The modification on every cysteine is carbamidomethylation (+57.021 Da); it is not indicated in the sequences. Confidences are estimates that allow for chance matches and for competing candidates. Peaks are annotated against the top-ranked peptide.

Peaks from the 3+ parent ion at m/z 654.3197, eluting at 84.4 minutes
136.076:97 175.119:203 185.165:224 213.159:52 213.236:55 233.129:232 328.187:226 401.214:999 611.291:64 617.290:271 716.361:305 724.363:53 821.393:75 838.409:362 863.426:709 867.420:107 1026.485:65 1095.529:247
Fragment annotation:
401.21	y3
863.43	y7
838.41	b7
716.36	y6
617.29	y5
175.12	y1
136.08	Y immonium
1026.49	y8
724.36	b6
Suggested sequence: FDKGYINPYFVTDPER
Assignment confidence: weak, 50%
Runners-up: FDKGYLNPYFVTDPER (weak, 50%)
The sequence fits with Ile and with Leu.

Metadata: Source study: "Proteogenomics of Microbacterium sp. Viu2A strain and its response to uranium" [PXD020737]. The specimen is from Microbacterium sp. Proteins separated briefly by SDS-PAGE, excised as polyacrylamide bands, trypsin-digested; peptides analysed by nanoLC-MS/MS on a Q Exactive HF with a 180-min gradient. Sample conditions: strain: Viu2A. Enzymatic digestion was performed using trypsin. MS/MS acquired on Q Exactive HF.